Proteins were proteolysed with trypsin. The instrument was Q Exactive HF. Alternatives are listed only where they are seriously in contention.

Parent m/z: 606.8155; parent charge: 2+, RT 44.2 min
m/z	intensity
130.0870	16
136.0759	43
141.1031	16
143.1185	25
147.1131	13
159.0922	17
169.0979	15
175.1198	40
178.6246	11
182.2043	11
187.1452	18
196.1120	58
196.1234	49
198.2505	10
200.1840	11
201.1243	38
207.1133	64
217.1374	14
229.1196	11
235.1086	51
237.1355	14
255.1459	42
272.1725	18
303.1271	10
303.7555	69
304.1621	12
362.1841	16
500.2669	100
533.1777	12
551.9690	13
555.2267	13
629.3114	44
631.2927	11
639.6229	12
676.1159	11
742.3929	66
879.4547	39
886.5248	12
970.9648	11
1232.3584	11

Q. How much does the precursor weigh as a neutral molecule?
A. In daltons, 1211.616, from (m/z − 1.00728) × 2.

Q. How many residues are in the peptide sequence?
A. Residue count: 10.

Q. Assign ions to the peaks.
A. y1 (175.1198); y2 (272.1725); y4 (500.2669); y5 (629.3114); y6 (742.3929); y7 (879.4547); b2 (235.1086); y2-NH3 (255.1459); a2 (207.1133); internal VH (237.1355)

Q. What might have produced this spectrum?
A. SFVHLEPMPR
Probability correct: 99%

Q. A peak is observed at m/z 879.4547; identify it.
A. m/z: 879.4547 | Ion: y7 | Description: the last 7 residues (HLEPMPR), charge 1+

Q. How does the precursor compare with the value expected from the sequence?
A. That is an error of +3.6 ppm, since the calculated m/z is 606.8133.

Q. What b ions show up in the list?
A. b2.

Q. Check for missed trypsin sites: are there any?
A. None present.